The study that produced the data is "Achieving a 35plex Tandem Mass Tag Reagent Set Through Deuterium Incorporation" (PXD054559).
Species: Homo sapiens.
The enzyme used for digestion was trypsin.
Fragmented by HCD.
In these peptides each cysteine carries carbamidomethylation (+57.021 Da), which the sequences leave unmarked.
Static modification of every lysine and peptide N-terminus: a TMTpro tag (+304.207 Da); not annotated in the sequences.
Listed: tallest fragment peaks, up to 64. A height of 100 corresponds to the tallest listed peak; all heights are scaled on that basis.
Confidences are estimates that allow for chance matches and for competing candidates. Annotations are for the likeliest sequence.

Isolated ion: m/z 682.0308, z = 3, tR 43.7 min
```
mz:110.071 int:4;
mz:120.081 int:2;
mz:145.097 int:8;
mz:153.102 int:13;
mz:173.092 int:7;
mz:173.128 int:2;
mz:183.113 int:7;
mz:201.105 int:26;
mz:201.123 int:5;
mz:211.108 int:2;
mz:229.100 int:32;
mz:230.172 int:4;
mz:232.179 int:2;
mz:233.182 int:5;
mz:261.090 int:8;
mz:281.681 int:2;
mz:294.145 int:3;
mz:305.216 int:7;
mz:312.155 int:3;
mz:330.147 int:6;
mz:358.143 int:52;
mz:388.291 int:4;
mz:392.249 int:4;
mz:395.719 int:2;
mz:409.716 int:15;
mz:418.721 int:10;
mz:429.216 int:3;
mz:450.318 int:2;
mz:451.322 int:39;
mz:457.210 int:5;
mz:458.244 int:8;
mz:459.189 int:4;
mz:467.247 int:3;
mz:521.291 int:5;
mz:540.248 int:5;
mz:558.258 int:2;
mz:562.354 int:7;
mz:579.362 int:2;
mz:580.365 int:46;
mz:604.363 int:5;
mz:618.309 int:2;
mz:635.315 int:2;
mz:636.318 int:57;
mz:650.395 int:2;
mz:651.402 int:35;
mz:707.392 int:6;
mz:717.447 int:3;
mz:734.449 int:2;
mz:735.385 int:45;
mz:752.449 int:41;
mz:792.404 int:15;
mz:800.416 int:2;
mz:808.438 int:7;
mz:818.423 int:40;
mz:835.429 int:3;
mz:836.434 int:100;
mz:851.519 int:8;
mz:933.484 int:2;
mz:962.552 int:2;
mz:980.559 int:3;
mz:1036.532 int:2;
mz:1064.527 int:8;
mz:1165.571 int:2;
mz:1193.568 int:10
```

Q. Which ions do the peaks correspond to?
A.
- y1, 451.322
- y2, 580.365
- y3, 651.402
- y4, 752.449
- y5, 851.519
- y6, 980.559
- b1, 392.249
- b2, 521.291
- b3, 636.318
- b4, 735.385
- b5, 836.434
- b6, 933.484
- b7, 1064.527
- b8, 1193.568
- y2-H2O, 562.354
- y2-H2O^2+, 281.681
- y6-H2O, 962.552
- b3-H2O, 618.309
- b5-H2O, 818.423
- a4, 707.392
- a5, 808.438
- a7, 1036.532
- a8, 1165.571
- internal TA-CO, 145.097
- internal TA, 173.092
- internal VT-CO, 173.128
- internal VT-H2O, 183.113
- internal PM-CO, 201.105
- internal VT, 201.123
- internal PM, 229.100
- internal ME, 261.090
- internal TPM, 330.147
- internal PME, 358.143
- internal VTPM, 429.216
- internal PMEV, 457.210
- internal TPME, 459.189
- internal PMEVT, 558.258
- whole tag, 305.216

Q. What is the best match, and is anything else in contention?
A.
1) SEDVTPMEVTAEK: firm

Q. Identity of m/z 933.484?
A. m/z 933.484 = b6; the first 6 residues (SEDVTP), charge 1+.

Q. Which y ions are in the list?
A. y1, y2, y3, y4, y5 and y6.

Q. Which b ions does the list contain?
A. b1, b2, b3, b4, b5, b6, b7 and b8.

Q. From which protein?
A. Nuclear factor of activated T-cells 5 (NFAT5, O94916), residues 604 to 616.